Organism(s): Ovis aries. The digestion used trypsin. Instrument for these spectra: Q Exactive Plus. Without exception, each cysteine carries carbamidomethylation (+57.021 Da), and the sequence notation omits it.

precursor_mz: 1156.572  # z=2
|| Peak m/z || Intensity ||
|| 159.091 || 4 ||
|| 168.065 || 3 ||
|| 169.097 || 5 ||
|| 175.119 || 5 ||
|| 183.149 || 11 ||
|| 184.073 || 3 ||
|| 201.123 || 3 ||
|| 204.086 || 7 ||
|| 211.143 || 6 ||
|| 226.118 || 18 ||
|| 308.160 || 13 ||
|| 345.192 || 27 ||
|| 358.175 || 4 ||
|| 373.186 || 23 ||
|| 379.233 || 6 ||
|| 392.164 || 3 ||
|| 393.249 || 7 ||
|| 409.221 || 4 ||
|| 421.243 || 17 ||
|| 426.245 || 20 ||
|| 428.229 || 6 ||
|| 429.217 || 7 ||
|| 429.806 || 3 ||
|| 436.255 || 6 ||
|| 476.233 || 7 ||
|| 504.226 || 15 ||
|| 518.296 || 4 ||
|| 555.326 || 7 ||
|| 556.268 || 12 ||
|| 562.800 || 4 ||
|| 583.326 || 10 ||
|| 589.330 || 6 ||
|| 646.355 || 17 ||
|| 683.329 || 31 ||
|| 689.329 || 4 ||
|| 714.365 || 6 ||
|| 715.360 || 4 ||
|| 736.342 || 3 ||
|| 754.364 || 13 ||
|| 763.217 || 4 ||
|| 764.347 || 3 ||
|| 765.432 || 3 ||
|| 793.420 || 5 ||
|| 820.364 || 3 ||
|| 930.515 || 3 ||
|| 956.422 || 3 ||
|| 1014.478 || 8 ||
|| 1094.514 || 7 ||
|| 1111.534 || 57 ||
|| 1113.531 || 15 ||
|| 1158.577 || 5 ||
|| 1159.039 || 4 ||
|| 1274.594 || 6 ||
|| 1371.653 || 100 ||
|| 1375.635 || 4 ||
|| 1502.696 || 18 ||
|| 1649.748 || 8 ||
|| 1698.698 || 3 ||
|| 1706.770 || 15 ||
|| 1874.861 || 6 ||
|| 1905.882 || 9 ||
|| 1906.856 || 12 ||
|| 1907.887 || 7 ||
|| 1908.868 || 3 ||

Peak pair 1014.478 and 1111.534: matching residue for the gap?
With a residue mass of 97.053, proline (P) matches the gap of 97.056.

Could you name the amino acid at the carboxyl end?
R, arginine.

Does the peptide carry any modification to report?
Nope.

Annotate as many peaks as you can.
169.097 is int PA, 175.119 is y1+, 183.149 is int PL-CO, 211.143 is int PL, 226.118 is int PAG, 308.160 is b3-NH3+, 358.175 is int PYP, 373.186 is int PAGF, 379.233 is int PLPA, 392.164 is int MPY, 409.221 is y4-NH3+, 421.243 is b4-NH3+, 426.245 is y4+, 436.255 is int PLPAG, 504.226 is int PAGFM, 518.296 is b5-NH3+, 556.268 is y10++, 583.326 is int PLPAGF, 589.330 is b6-NH3+, 646.355 is b7-NH3+, 683.329 is y6+, 689.329 is int PYPPYA, 754.364 is y7+, 793.420 is b8-NH3+, 1014.478 is y9+, 1094.514 is y10-NH3+, 1111.534 is y10+, 1274.594 is y11+, 1371.653 is y12+, 1502.696 is y13+, 1649.748 is y14+, 1706.770 is y15+, 1874.861 is y17+

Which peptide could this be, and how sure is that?
QVPLPAGFMPYPPYAPCPPGR (99%)

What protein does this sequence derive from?
Ciliary microtubule inner protein 2A (CIMIP2A, A0AC11D695), residues 123 to 143; the same sequence is also encoded elsewhere (other genes: 1).

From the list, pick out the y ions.
y1, y4, y6, y7, y9, y10, y11, y12, y13, y14, y15 and y17.

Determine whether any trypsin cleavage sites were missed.
Missed cleavages: none.

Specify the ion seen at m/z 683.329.
The peak at m/z 683.329 is assigned to y6+, which represents the last 6 residues (PCPPGR), charge 1+.